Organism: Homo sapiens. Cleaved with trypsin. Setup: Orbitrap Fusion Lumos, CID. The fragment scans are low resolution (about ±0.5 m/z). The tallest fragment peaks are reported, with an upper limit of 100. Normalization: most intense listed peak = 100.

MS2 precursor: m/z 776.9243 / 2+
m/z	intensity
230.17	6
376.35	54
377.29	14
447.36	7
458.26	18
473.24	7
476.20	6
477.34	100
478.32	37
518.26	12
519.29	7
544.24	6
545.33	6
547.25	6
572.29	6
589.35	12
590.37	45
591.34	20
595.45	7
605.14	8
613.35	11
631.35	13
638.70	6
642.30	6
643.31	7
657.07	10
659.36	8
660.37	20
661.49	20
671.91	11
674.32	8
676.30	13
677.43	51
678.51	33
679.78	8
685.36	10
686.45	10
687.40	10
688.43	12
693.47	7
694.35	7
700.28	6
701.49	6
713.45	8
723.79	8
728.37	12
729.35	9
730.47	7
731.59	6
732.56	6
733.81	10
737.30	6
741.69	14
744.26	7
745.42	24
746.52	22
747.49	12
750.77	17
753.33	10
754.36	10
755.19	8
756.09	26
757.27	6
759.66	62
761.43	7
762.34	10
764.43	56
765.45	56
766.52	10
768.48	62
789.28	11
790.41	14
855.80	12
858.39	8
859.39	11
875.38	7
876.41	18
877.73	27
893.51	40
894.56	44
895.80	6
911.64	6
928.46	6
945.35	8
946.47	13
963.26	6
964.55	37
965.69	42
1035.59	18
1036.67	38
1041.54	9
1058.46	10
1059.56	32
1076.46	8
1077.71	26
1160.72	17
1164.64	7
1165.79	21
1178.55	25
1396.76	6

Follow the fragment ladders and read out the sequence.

The precursor at m/z 776.9243, charge 2+, has a neutral mass of 1551.834 Da.

Start at 19.018 (water plus a proton) and follow the y series from the C-terminus:
y1 376.35: +357.33 = K(+229.16)
y2 477.34: +100.99 = T
y3 590.37: +113.03 = L/I
y4 677.43: +87.06 = S
y5 764.43: +87.00 = S
y6 893.51: +129.08 = E
y7 964.55: +71.04 = A
y8 1035.59: +71.04 = A
y9 1164.64: +129.05 = E
What remains between the final y ion and the whole peptide (MH+)? 388.20 = residues not identified by this step

b-ion series, N-terminus onward, starting at 1.007 (a proton):
b? 518.26: +517.25 = a gap that may be C(+57.02) + K(+229.16) (this step gives no order)
b? 589.35: +71.09 = A
b? 660.37: +71.02 = A
b? 789.28: +128.91 = E
b? 876.41: +87.13 = S
b? 1076.46: +200.05 = a gap that may be A + E, or L/I + S, or T + V (this step gives no order)
The gap from the last b ion to the whole peptide (MH+, less water) is 458.37, which corresponds to a gap that may be K(+229.16) + T (this step gives no order)

From these steps alone: {388.20}EAAESSLTK[TMT6plex]. Any L could be I.

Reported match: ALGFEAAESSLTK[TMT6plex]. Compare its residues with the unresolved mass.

The gap of 388.20 is ALGF, calculated 388.211.
The whole peptide comes to 1551.835 Da, against 1551.834 measured.

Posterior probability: 99%
Assignments: {"y2": 477.34, "y5": 764.43, "y1": 376.35, "y4": 677.43, "y3": 590.37, "y6": 893.51, "y7": 964.55, "y2+i": 478.32, "b7": 660.37, "y3+i": 591.34, "b9": 876.41, "y8": 1035.59, "y1+i": 377.29, "y12(2+)": 741.69, "b6": 589.35, "b5": 518.26, "b8": 789.28, "b11-H2O": 1058.46, "b10-H2O": 945.35, "b11": 1076.46, "y4-H2O": 659.36, "b9-H2O": 858.39, "b7-NH3": 643.31, "y9": 1164.64, "a8": 761.43, "y6(2+)": 447.36, "b7-H2O": 642.30}